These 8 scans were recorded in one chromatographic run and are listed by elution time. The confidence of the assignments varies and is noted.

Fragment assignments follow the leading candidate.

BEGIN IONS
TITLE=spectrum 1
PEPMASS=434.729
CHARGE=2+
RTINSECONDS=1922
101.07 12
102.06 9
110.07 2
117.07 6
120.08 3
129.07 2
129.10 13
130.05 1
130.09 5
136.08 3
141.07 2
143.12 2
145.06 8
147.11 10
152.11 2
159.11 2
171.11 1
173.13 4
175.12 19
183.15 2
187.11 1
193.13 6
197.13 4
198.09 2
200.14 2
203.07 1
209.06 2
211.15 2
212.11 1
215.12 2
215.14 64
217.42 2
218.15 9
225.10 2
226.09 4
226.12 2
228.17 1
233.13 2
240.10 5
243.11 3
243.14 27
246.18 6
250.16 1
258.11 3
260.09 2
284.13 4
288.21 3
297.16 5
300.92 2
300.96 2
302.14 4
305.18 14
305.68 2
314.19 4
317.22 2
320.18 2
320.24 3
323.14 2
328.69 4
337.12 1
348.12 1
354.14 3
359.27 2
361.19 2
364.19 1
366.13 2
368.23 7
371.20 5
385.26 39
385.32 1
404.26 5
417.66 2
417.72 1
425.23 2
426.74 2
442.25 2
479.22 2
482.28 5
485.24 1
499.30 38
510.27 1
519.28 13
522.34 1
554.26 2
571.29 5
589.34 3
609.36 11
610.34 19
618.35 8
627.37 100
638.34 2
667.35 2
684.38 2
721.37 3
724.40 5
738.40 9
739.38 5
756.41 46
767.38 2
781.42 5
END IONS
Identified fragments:
y1-H2O+: 129.10
y1+: 147.11
b2+: 145.06
y2+: 246.18
a2+: 117.07
y1-NH3+: 130.09
y7+: 781.42
y6+: 724.40
Imm-Y: 136.08
b3+: 260.09
y3+: 359.27
y4+: 522.34
y2-H2O+: 228.17
Match: SGDSYIVK
Confidence: 90%
Chemical formula: C38H61N9O14
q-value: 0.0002
Precursor neutral mass: 867.443 Da
Residues the ladder does not order: none
Looks chimeric with: ANKQELVDSVAK/3 at m/z 434.58, with y2+ 218.15, b3+ 314.19, y3+ 317.22, y4+ 404.26, b4+ 442.25, y5+ 519.28, b5+ 571.29, y6+ 618.35, b6+ 684.38

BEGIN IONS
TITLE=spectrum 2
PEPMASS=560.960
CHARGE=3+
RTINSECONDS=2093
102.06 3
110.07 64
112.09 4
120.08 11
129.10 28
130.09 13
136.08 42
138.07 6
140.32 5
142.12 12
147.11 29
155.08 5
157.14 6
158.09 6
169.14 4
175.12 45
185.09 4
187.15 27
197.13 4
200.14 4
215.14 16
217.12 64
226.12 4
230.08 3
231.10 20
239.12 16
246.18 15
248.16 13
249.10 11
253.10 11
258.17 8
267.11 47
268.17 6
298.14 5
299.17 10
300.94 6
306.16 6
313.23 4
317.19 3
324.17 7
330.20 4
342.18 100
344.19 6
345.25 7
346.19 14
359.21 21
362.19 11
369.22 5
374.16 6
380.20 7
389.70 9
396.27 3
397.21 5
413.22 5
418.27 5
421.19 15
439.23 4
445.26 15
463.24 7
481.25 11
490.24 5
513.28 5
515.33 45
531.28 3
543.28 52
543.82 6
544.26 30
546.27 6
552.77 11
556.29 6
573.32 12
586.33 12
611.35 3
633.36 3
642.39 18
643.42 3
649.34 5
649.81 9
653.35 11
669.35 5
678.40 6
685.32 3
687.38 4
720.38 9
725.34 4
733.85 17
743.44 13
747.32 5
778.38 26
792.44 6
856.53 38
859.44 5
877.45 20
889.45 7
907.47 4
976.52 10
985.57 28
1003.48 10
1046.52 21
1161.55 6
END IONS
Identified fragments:
y5+: 515.33
Imm-Y: 136.08
y1+: 147.11
y1-H2O+: 129.10
y2+: 248.16
y1-NH3+: 130.09
b6+: 586.33
b10+: 1003.48
y5++: 258.17
y8-H2O+: 889.45
y7+: 792.44
y4+: 418.27
y8+: 907.47
b7+: 687.38
b2+: 200.14
b3+: 313.23
b4-H2O+: 396.27
Match: KALTGDTSDNYPGITK
Confidence: 99%
Chemical formula: C72H117N19O27
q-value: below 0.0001
Precursor neutral mass: 1679.858 Da
Residues the ladder does not order: K1-A2, T4-D6, G13-I14
Looks chimeric with: HELTPAEVVK/2 at m/z 561.82, with y2+ 246.18, b2+ 267.11, y3+ 345.25, b3+ 380.20, b4+ 481.25, y6+ 642.39, b6+ 649.34, y7+ 743.44, b7+ 778.38, y8+ 856.53, b8+ 877.45, b9+ 976.52, y9+ 985.57

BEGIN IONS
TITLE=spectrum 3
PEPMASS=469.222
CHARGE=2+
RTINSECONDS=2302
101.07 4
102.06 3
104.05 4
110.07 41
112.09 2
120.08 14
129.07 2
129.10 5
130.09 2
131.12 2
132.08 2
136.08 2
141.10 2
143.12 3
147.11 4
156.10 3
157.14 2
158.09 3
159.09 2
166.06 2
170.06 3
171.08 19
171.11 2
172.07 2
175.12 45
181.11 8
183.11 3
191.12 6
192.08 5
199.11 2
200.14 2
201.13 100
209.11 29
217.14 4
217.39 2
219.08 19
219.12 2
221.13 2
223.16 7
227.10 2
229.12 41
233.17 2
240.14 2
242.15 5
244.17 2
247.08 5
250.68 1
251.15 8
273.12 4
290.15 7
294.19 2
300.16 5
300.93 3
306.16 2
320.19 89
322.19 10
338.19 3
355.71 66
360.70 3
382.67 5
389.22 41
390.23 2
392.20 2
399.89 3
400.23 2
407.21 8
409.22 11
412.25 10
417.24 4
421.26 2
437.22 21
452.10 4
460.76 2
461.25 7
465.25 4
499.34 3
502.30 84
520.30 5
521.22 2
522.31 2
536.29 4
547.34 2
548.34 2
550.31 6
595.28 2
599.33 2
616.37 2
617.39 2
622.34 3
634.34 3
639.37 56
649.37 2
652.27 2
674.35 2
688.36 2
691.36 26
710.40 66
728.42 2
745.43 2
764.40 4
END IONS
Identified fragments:
y1+: 175.12
y6+: 691.36
a2+: 219.08
y3+: 407.21
y4+: 520.30
b2+: 247.08
Imm-M: 104.05
y5+: 634.34
y1-NH3+: 158.09
y2+: 306.16
Imm-R-NH3: 112.09
Match: DMGNITMR
Confidence: 90%
Chemical formula: C36H64N12O13S2
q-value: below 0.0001
Precursor neutral mass: 936.429 Da
Residues the ladder does not order: D1-M2
Looks chimeric with: DIAHIVDR/2 at m/z 469.76, with b2+ 229.12, y2+ 290.15, b3+ 300.16, y3+ 389.22, b4+ 437.22, y4+ 502.30, b5+ 550.31, y5+ 639.37, y6+ 710.40, b7+ 764.40

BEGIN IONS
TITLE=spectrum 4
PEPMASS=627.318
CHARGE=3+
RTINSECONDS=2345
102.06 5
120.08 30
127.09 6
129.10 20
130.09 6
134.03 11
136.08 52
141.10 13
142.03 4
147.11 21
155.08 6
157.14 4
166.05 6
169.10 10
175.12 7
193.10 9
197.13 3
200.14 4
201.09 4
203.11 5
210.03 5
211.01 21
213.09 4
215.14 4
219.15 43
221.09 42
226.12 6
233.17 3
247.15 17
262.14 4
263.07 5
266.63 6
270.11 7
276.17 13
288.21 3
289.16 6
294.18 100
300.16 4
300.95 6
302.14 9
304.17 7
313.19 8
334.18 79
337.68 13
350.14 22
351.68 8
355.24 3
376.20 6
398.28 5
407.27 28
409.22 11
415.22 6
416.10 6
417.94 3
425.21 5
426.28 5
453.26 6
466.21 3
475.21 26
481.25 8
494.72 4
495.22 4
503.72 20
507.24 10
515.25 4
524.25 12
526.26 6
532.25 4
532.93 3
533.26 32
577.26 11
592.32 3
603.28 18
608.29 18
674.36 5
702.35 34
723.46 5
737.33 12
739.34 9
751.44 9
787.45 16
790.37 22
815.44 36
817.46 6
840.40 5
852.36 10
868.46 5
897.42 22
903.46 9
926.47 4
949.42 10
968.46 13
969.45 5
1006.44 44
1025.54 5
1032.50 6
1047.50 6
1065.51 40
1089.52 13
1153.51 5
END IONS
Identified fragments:
Imm-Y: 136.08
y10+: 1065.51
b7+: 815.44
b6+: 702.35
y10++: 533.26
y8+: 897.42
internal DYA: 350.14
b5+: 603.28
a7+: 787.45
y9+: 968.46
y4+: 524.25
y3+: 409.22
b5++: 302.14
b7-CH4SO+: 751.44
y6+: 739.34
b6++: 351.68
y1+: 175.12
y10-H2O+: 1047.50
b4++: 266.63
internal PAG: 226.12
a6+: 674.36
y7+: 840.40
b4+: 532.25
Match: RPMM[+15.9949]AVIPAGTTNDYAR
Confidence: 70%
Not ruled out: RPM[+15.9949]MAVIPAGTTNDYAR, probability 30%
Too few site-determining ions to place the modification firmly.
Precursor neutral mass: 1878.932 Da
Looks chimeric with: VFGPDETMSNR/2 at m/z 626.79, with b2+ 247.15, b3+ 304.17, y3+ 376.20, y4+ 507.24, y5+ 608.29, y6+ 737.33, y7+ 852.36, y8+ 949.42, y9+ 1006.44, y10+ 1153.51

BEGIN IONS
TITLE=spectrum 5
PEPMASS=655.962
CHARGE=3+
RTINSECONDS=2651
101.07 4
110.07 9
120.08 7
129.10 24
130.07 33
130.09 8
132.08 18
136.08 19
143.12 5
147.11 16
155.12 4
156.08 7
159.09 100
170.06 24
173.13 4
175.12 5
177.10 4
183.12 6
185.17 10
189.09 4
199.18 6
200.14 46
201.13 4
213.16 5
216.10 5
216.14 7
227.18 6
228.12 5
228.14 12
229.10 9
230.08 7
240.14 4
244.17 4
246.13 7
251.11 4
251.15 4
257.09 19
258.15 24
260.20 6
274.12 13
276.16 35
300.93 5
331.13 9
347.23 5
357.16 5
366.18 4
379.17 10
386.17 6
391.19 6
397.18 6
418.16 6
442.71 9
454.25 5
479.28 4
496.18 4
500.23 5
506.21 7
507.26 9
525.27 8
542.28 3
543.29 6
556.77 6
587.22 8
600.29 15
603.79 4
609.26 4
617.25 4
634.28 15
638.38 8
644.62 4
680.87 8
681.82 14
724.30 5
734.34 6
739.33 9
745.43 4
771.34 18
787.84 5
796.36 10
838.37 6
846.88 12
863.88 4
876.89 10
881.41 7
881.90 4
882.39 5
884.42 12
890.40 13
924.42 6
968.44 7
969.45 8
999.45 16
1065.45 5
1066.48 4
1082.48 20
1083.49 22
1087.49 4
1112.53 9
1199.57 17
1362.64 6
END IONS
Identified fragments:
Imm-W: 159.09
y2+: 276.16
y2-H2O+: 258.15
y1-H2O+: 129.10
Imm-Y: 136.08
y6+: 771.34
y10+: 1199.57
y1+: 147.11
y8+: 999.45
y5+: 634.28
y10++: 600.29
y11++: 681.82
b2+: 274.12
y15++: 890.40
y7+: 884.42
y14++: 846.88
y13++: 796.36
y9+: 1112.53
y12++: 739.33
internal TND: 331.13
y7++: 442.71
Imm-H: 110.07
b5-NH3+: 587.22
y1-NH3+: 130.09
a2+: 246.13
y4+: 506.21
internal ND: 230.08
y3+: 391.19
y9++: 556.77
internal SL-H2O: 183.12
y14-NH3++: 838.37
y6++: 386.17
internal STND: 418.16
y11+: 1362.64
y13-NH3++: 787.84
b3-H2O+: 357.16
y8++: 500.23
internal TN: 216.10
internal YS: 251.11
internal ST: 189.09
internal SL: 201.13
internal DLH: 366.18
internal LH: 251.15
Imm-Q: 101.07
internal SL-CO: 173.13
y5-NH3+: 617.25
Match: WSTNDYSLDLHQDDEK
Confidence: 99%
Chemical formula: C84H120N22O33
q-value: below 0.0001
Precursor neutral mass: 1964.864 Da
Residues the ladder does not order: none

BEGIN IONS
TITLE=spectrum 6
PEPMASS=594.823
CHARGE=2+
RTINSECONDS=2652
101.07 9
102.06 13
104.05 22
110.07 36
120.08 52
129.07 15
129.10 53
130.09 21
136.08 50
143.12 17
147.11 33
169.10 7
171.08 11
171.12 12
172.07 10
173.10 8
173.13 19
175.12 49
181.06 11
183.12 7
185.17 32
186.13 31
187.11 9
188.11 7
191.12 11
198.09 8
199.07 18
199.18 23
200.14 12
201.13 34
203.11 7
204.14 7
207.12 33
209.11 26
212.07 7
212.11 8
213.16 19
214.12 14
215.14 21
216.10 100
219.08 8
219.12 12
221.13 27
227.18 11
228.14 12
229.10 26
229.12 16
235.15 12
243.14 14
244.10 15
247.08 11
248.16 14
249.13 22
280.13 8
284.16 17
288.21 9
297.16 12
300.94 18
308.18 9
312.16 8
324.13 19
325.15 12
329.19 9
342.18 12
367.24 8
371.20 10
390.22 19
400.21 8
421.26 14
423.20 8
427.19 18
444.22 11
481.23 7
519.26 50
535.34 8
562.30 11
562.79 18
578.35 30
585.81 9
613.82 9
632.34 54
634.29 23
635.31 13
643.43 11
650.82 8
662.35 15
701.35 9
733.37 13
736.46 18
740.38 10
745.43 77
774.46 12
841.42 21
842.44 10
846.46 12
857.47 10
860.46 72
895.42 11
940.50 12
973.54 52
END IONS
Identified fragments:
b2+: 216.10
y6+: 745.43
y7+: 860.46
y5+: 632.34
y8+: 973.54
y4+: 519.26
y1+: 175.12
y3+: 390.22
b2-NH3+: 199.07
b4-NH3+: 427.19
Imm-E: 102.06
b4+: 444.22
y7-H2O+: 842.44
b3+: 329.19
b3-NH3+: 312.16
b2-H2O+: 198.09
a2+: 188.11
Match: TNLDLIENTR
Confidence: 99%
Chemical formula: C49H85N15O19
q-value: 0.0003
Precursor neutral mass: 1187.631 Da
Residues the ladder does not order: T1-N2, N8-T9

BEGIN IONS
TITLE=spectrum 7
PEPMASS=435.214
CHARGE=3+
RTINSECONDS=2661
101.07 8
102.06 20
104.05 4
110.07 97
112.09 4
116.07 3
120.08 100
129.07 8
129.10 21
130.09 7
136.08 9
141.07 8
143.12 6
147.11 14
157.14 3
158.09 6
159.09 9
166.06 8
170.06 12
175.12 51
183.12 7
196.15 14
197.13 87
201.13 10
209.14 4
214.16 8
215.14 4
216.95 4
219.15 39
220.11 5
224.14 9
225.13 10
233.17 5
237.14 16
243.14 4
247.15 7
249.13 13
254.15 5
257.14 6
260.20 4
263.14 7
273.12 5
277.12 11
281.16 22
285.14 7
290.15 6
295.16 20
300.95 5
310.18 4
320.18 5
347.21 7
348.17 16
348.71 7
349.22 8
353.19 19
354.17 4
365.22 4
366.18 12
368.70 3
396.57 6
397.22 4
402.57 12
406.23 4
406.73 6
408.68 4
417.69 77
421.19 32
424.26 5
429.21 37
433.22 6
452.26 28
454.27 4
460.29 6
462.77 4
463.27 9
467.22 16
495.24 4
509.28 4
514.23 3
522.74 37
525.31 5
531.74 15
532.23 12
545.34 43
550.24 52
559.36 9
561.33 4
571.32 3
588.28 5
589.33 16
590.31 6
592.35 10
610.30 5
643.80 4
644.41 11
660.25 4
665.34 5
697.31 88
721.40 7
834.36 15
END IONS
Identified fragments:
Imm-F: 120.08
Imm-H: 110.07
y5+: 697.31
y6++: 417.69
y4+: 550.24
y1+: 175.12
parent-H2O+++: 429.21
y8-H2O++: 522.74
y3+: 421.19
b4-H2O+: 452.26
b5-H2O++: 295.16
Imm-E: 102.06
b3-H2O+: 353.19
internal EVH-H2O: 348.17
internal VH: 237.14
y7++: 467.22
y6+: 834.36
y8++: 531.74
internal FE-CO: 249.13
internal EVH: 366.18
internal FE: 277.12
b2-NH3+: 225.13
b2-H2O+: 224.14
a2+: 214.16
a1+: 101.07
internal HF: 285.14
y2+: 290.15
y1-NH3+: 158.09
internal HF-CO: 257.14
b5-NH3+: 590.31
b7-H2O++: 433.22
y2-NH3+: 273.12
internal LE-CO: 215.14
Imm-M: 104.05
b3-NH3+: 354.17
Imm-R-NH3: 112.09
y6-H2O++: 408.68
internal LE: 243.14
internal VH-CO: 209.14
b6-H2O++: 368.70
Match: QLEVHFEMDR
Confidence: 99%
Chemical formula: C56H86N16O18S
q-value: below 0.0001
Precursor neutral mass: 1302.620 Da
Residues the ladder does not order: Q1-L2

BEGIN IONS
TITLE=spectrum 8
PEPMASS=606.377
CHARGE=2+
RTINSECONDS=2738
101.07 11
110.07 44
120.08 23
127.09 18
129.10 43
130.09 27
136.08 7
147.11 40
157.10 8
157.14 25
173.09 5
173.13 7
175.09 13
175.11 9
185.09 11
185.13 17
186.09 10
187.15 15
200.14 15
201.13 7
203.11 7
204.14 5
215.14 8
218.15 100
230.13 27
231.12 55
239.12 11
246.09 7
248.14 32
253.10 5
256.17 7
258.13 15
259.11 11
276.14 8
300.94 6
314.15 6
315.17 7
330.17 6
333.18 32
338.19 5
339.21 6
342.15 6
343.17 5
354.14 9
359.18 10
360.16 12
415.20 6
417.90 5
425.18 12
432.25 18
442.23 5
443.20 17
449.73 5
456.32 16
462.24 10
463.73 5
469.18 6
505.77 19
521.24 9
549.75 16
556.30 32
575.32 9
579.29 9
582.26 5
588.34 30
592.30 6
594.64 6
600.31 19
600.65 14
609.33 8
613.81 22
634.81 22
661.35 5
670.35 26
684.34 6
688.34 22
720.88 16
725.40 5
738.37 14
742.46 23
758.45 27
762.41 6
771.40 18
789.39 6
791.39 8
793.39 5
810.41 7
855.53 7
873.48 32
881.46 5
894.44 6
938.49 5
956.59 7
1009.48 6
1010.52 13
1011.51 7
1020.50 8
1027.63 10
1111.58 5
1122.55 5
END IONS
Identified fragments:
y1-H2O+: 129.10
y1+: 147.11
y1-NH3+: 130.09
a2+: 157.14
y7+: 742.46
b2+: 185.13
y4+: 456.32
Imm-Q: 101.07
y10+: 1027.63
b3+: 256.17
y9+: 956.59
y8+: 855.53
b4-H2O+: 339.21
Match: AIATISAQPLVK
Confidence: 90%
Chemical formula: C55H98N14O16
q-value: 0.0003
Precursor neutral mass: 1210.739 Da
Residues the ladder does not order: A1-I2, S6-Q8, P9-V11
Looks chimeric with: LSHISTGGGASLEYLEGK/3 at m/z 606.99, with b2+ 201.13, y2+ 204.14, y3+ 333.18, b3+ 338.19, y5+ 609.33, y6+ 738.37, b10+ 881.46, y8+ 938.49

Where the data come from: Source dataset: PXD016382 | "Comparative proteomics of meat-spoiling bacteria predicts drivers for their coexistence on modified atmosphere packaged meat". Recorded for this sample: material: bacterial cells; medium: meat simulation medium; time: exponential growth phase. Proteolysis was carried out with trypsin. Measured on Q Exactive HF-X (HCD).